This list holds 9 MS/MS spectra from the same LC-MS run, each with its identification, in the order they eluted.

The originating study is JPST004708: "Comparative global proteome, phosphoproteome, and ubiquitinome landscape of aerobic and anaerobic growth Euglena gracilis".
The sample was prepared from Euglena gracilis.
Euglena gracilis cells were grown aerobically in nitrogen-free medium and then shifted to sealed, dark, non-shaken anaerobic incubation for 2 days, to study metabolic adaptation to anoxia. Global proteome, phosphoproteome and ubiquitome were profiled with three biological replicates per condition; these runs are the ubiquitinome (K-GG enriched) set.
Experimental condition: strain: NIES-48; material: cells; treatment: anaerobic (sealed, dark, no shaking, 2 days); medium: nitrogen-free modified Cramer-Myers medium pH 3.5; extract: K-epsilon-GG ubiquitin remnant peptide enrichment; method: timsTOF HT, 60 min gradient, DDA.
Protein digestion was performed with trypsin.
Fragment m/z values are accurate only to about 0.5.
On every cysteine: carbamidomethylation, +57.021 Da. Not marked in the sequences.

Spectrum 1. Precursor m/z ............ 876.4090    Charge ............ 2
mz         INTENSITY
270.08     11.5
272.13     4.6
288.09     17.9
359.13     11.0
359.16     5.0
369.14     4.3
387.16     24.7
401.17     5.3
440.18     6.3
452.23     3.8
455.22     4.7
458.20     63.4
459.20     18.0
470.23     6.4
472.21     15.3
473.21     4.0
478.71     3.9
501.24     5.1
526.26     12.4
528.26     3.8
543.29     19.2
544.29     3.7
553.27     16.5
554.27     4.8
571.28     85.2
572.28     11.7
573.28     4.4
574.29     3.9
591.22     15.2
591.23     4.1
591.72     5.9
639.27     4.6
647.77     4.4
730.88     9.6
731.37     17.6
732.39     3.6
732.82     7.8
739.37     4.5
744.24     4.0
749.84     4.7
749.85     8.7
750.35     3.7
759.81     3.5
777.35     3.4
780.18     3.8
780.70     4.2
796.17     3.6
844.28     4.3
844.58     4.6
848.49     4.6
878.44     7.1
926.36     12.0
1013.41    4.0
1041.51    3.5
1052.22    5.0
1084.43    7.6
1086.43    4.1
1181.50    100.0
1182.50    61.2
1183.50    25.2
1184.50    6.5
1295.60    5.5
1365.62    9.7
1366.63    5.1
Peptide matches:
1) DTAVALPASGDDEEYAK - 0.99
Mass error: +7.8 ppm
Bonds covered: 8 of 16
Fragment assignments: b(3)-H2O (270.08), b(3) (288.09), a(4) (359.13), b(4)-H2O (369.14), b(4) (387.16), b(5)-H2O (440.18), b(5) (458.20), b(5) isotope (459.20), a(6) (543.29), b(6)-H2O (553.27), b(6) (571.28), b(6) isotope (572.28), y(11)++ (591.22), y(5) (639.27), y(12)++ (647.77), y(14)++ (732.82), b(8) (739.37), y(8) (926.36), y(9) (1013.41), y(10) (1084.43), y(11) (1181.50), y(11) isotope (1182.50), y(13) (1365.62), y(13) isotope (1366.63)

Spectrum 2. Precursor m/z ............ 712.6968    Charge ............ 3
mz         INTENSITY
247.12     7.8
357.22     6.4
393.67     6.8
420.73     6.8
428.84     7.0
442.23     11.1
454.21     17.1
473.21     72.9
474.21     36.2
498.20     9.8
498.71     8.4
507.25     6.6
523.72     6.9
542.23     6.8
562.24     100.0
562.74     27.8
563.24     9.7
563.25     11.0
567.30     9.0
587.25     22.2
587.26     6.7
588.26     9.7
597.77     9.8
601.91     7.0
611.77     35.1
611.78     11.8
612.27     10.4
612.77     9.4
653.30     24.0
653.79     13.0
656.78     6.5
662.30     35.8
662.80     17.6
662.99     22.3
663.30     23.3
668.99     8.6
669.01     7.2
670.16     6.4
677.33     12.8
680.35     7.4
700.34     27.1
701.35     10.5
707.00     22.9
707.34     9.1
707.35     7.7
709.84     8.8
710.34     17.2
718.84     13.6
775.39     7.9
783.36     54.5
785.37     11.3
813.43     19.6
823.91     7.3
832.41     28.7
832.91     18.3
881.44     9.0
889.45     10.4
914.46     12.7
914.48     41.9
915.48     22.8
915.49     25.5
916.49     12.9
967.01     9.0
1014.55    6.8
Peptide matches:
1) M[+15.9949]GPDRPIPDQVTIINPK[+114.0429]D - 0.98
Mass error: +0.2 ppm
Bonds covered: 10 of 17
Fragment assignments: y(3) (473.21), b(9)++ (498.20), y(8)++ (507.25), b(10)++ (562.24), y(4) (587.25), b(11)++ (611.77), b(6)-NH3 or b(12)-H2O++ (653.30), b(12)++ (662.30), y(11)++ (677.33), y(5) (700.34), y(5) isotope (701.35), precursor-H2O+++ (707.00), b(13)-H2O++ (709.84), b(13)++ (718.84), b(14)++ (775.39), b(7) (783.36), y(6) (813.43), b(15)++ (832.41), b(16)++ (881.44), y(7) (914.48), y(7) isotope (915.48), y(16)++ (967.01)

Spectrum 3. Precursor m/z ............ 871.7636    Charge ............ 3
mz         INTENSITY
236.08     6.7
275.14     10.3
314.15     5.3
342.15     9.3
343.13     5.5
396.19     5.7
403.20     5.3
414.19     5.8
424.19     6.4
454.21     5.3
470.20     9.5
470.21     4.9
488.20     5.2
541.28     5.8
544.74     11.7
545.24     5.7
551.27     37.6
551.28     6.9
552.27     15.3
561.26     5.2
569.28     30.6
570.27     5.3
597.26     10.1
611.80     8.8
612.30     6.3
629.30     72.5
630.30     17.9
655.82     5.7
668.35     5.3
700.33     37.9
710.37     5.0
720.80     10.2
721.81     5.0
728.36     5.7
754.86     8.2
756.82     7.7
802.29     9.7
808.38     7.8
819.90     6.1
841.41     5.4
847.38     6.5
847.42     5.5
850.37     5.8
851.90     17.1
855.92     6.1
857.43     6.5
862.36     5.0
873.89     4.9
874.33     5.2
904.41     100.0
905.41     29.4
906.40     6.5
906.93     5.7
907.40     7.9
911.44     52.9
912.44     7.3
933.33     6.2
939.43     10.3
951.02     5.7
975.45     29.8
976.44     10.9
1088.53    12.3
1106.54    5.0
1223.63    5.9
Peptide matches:
1) GGAGVAGVVDQPLTSSELAGM[+15.9949]APEQQK - 0.99
Mass error: -2.4 ppm
Bonds covered: 15 of 26
Fragment assignments: y(2) (275.14), a(5) (314.15), b(5) (342.15), y(3) (403.20), y(7)++ (424.19), b(7) (470.20), y(9)++ (488.20), a(8) (541.28), y(10)++ (544.74), b(8)-H2O (551.27), b(13)++ (561.26), b(8) (569.28), b(8) isotope (570.27), b(14)++ (611.80), y(5) (629.30), y(5) isotope (630.30), b(9) (668.35), y(6) (700.33), b(17)-H2O++ or b(17)-NH3++ (754.86), b(18)++ (819.90), y(7) (847.38), y(16)++ (851.90), y(8) (904.41), y(8) isotope (905.41), b(11) (911.44), b(11) isotope (912.44), y(9) (975.45), y(9) isotope (976.44), y(10) (1088.53)

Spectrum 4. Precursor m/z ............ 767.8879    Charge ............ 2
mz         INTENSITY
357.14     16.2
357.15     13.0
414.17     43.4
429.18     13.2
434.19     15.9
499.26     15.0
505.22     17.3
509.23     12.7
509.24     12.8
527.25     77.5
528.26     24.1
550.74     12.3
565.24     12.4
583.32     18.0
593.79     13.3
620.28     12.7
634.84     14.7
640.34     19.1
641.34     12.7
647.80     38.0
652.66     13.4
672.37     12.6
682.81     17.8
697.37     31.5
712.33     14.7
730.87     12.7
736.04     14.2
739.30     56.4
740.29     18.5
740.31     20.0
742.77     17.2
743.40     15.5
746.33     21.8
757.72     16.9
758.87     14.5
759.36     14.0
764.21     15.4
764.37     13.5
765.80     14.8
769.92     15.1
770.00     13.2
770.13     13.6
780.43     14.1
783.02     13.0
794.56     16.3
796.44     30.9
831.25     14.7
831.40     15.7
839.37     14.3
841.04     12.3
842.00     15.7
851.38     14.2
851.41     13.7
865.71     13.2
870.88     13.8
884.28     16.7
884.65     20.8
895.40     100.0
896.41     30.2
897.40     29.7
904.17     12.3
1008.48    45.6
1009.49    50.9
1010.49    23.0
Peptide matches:
1) IGAN[+0.9840]GILGVSM[+15.9949]AVCR - 0.95
Mass error: -2.0 ppm
Bonds covered: 10 of 14
Fragment assignments: b(4) (357.14), b(5) (414.17), y(3) (434.19), a(6) (499.26), y(4) (505.22), b(6)-H2O (509.24), b(6) (527.25), b(6) isotope (528.26), b(7) (640.34), y(12)++ (647.80), y(13)++ (682.81), b(8) (697.37), y(6) (739.30), y(6) isotope (740.29), b(9) (796.44), y(8) (895.40), y(8) isotope (896.41), y(9) (1008.48)

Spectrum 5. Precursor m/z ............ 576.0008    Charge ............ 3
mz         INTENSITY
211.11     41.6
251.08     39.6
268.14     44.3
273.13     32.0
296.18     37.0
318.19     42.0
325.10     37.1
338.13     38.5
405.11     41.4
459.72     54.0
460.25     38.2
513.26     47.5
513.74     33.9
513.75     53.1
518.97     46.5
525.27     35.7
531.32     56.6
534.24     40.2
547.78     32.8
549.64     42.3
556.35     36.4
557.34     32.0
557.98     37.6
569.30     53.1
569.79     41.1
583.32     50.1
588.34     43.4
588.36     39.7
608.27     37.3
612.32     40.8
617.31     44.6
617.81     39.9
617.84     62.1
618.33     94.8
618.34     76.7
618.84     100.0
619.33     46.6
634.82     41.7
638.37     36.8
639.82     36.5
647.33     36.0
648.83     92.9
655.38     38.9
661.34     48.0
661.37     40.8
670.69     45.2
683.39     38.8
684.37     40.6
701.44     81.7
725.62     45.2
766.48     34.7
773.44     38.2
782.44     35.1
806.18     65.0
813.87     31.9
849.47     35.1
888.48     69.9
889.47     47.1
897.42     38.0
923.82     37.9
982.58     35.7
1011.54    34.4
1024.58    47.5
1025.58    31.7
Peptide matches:
1) YSLKPIADHLGTLLGK - 0.99
Mass error: -1.1 ppm
Bonds covered: 11 of 15
Fragment assignments: b(2) (251.08), b(9)++ (513.75), y(5) (531.32), y(11)++ (569.30), y(6) (588.34), y(12)++ (618.33), b(12)++ (648.83), y(7) (701.44), b(7) (773.44), y(15)++ (782.44), b(8) (888.48), b(8) isotope (889.47), y(10) (1024.58), y(10) isotope (1025.58)

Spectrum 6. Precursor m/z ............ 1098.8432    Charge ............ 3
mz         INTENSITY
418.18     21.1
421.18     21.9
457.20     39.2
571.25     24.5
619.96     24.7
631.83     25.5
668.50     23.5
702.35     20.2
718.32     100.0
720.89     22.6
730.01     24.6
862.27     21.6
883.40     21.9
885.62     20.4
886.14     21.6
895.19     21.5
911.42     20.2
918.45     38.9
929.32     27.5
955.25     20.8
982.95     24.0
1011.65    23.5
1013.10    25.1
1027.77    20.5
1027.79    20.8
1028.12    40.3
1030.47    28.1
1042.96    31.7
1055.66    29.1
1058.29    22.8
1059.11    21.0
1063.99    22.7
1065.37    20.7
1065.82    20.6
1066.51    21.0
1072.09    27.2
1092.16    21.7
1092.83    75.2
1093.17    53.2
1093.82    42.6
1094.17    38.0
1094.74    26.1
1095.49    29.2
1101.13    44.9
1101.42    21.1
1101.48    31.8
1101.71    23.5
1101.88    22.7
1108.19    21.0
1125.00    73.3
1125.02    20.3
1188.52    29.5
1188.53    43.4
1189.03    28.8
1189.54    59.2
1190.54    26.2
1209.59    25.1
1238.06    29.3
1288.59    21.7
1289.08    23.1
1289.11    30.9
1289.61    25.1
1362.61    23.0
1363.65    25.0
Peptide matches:
1) VLDENFTVQYGTMTTTHSYTGDQMILDGR via the M+1 peak - 0.85
Bonds covered: 10 of 28
Fragment assignments: b(4) (457.20), b(5) (571.25), b(6) (718.32), b(8) (918.45), y(27)+++ (1028.12), y(19)++ (1042.96), y(28)+++ (1065.82), precursor-H2O+++ (1092.83), b(19)++ (1095.49), y(20)++ (1125.00), y(21)++ (1188.53), b(10) (1209.59), y(22)++ (1238.06), y(23)++ (1289.08), y(24)++ (1362.61)

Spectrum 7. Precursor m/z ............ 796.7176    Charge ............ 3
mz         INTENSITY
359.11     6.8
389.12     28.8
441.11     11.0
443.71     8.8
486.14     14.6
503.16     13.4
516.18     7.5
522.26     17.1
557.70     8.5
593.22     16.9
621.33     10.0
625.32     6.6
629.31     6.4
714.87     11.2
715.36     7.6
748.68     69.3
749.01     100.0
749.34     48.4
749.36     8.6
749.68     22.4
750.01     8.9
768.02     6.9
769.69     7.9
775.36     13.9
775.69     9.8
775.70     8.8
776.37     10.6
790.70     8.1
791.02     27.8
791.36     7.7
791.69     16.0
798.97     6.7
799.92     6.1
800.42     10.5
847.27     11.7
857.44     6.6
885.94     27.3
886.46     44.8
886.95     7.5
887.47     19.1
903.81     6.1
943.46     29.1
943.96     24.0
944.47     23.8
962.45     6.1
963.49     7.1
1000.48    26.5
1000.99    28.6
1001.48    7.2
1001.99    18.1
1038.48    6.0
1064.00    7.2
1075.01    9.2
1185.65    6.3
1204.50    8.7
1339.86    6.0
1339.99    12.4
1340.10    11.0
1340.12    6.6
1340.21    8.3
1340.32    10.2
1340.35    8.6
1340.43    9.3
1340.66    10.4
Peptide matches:
1) SGPM[+15.9949]NN[+0.9840]GDGIATAWLGHAVFIDK - 0.95
Mass error: +3.9 ppm
Bonds covered: 15 of 22
Fragment assignments: b(4) (389.12), y(8)++ (443.71), b(5)-NH3 (486.14), b(5) (503.16), b(11)++ (516.18), y(4) (522.26), b(12)-H2O++ (557.70), b(13)-H2O++ or y(10)++ (593.22), y(5) (621.33), y(13)++ (714.87), y(21)+++ (749.01), y(22)+++ (768.02), precursor-H2O+++ (790.70), y(15)++ (800.42), b(9) (847.27), y(16)++ (857.44), y(17)++ (885.94), y(8) (886.46), y(18)++ (943.46), y(19)++ (1000.99), b(21)++ (1064.00), y(10) (1185.65), y(12)-NH3 (1340.66)

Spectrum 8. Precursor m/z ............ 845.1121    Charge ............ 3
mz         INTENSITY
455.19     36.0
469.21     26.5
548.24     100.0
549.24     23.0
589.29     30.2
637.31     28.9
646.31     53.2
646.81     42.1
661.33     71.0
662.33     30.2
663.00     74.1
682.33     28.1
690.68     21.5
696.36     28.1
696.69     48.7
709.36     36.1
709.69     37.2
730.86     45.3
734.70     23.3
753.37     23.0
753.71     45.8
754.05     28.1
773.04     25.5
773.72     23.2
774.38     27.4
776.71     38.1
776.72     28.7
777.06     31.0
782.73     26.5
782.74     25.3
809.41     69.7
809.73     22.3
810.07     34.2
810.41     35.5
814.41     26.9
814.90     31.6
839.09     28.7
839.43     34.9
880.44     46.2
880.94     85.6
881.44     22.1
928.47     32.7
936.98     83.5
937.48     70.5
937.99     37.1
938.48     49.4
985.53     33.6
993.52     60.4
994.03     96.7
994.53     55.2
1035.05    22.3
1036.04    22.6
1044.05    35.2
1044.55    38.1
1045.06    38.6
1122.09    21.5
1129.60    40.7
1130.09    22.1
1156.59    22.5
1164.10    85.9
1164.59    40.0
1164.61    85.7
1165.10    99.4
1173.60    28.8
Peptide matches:
1) SPLVNLSEHLSNPASVNILTGGGSVA - 0.90
Mass error: -1.5 ppm
Bonds covered: 10 of 25
Fragment assignments: y(7) (548.24), y(7) isotope (549.24), b(11)++ (589.29), b(12)++ (646.31), y(8) (661.33), y(8) isotope (662.33), b(14)++ (730.86), b(15)++ (773.72), y(9) (774.38), b(16)-H2O++ (814.41), precursor-H2O+++ (839.43), b(17)++ (880.94), b(18)++ (936.98), b(19)++ (994.03), b(20)-H2O++ (1035.05), b(20)++ (1044.55), b(23)++ (1129.60), b(24)++ (1173.60)

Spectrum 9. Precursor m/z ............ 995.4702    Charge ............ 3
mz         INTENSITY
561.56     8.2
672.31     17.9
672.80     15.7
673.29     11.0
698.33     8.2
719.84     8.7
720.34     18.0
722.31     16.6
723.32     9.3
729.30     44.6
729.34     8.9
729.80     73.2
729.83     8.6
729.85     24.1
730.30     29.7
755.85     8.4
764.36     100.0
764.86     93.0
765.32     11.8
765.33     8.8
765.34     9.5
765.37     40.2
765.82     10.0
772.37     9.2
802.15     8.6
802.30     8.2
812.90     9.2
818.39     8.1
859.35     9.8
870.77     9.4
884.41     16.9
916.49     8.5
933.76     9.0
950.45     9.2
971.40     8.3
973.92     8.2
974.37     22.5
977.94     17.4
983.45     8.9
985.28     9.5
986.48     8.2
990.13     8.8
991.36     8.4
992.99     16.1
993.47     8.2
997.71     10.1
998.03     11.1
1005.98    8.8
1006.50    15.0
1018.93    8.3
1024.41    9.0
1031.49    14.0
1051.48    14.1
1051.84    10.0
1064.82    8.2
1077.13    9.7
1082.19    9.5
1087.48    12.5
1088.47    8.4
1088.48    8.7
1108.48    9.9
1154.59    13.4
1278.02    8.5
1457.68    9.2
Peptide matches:
1) SDERPLWFPNTLAPSWLN[+0.9840]GEYYGDR - 0.98
Mass error: +3.7 ppm
Bonds covered: 10 of 24
Fragment assignments: b(11)++ (672.31), y(5) (673.29), b(6) (698.33), y(12)++ (729.80), b(13)++ (764.36), y(6) (802.30), y(7) (859.35), b(7) (884.41), y(8) (974.37), y(17)++ (977.94), b(17)++ (1006.50), b(8) (1031.49), y(18)++ (1051.48), y(9) (1087.48), y(9) isotope (1088.47), y(12) (1457.68)